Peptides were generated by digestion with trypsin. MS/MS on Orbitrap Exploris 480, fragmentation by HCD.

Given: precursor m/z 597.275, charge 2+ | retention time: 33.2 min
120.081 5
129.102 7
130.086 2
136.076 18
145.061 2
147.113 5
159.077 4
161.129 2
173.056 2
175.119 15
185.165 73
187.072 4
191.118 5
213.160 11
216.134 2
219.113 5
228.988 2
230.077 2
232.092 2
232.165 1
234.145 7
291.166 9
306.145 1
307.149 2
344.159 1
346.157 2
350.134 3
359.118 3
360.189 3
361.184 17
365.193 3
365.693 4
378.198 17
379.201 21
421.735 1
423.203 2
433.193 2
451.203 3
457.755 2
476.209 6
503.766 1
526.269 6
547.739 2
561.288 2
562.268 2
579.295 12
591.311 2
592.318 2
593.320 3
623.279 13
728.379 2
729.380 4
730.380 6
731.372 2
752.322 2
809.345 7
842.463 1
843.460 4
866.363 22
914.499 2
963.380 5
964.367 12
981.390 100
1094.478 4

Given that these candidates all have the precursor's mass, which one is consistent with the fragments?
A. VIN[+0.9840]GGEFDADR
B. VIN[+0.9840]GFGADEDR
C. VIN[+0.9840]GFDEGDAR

Candidate A, VIN[+0.9840]GGEFDADR.

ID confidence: confident
Fragment matches:
  981.390 y9
  185.165 a2
  866.363 y8
  361.184 y3
  175.119 y1
  623.279 y5
  964.367 y9-17
  213.160 b2
  809.345 y7
  476.209 y4
  120.081 immonium F
  963.380 y9-18
  1094.478 y10
  159.077 int. GE-28
  187.072 int. GE
  359.118 int. N[+0.9840]GGE
  752.322 y6
  547.739 y10^2
  230.077 int. N[+0.9840]GG
  173.056 int. N[+0.9840]G
  145.061 int. N[+0.9840]G-28
  344.159 y3-17